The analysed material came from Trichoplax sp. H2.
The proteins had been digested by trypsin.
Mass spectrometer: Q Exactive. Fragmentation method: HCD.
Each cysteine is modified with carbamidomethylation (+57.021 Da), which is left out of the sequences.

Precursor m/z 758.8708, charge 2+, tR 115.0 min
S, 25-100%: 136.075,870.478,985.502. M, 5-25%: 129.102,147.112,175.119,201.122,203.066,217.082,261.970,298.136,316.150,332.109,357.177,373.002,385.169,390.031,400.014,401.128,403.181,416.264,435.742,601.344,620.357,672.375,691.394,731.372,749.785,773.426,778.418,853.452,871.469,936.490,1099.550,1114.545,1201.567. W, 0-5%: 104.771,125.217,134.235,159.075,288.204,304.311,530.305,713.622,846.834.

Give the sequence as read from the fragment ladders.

Neutral precursor mass: 1515.727 Da, from m/z 758.8708 at charge 2+.

y series from the C-terminal end, starting value H2O + H+ (19.018):
y1 175.119: +156.101 = R
y2 288.204: +113.085 = L/I
y3 416.264: +128.060 = Q
y4 530.305: +114.041 = N
y5 601.344: +71.039 = A
y6 672.375: +71.031 = A
y7 773.426: +101.051 = T
y8 870.478: +97.052 = P
y9 985.502: +115.024 = D
y10 1114.545: +129.043 = E
y11 1201.567: +87.022 = S
Going from the last y ion to the whole peptide (MH+): 315.17 = unidentified residues

b series, read from the N-terminus, starting from a proton (1.007):
b2 203.066: +202.059 = a gap, perhaps A + M, or D + S
b3 316.150: +113.084 = L/I
b4 403.181: +87.031 = S

Reading, N- to C-terminus: <202.059>LSEDPTAANQLR (unresolved stretches are given as masses). Each L may be isoleucine.

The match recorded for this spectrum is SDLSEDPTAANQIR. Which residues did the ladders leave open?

SD accounts for the 202.059 gap (calc. 202.059).
Total: 1515.717 Da calculated, 1515.727 Da from the precursor.

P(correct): 0.90
Labelled peaks: 175.119 [y(1)], 288.204 [y(2)], 416.264 [y(3)], 530.305 [y(4)], 601.344 [y(5)], 672.375 [y(6)], 773.426 [y(7)], 870.478 [y(8)], 435.742 [y(8)^2+], 985.502 [y(9)], 1114.545 [y(10)], 1201.567 [y(11)], 203.066 [b(2)], 316.150 [b(3)], 403.181 [b(4)], 853.452 [y(8)-NH3], 298.136 [b(3)-H2O], 385.169 [b(4)-H2O], 201.122 [int(LS)], 217.082 [int(SE)], 332.109 [int(SED)]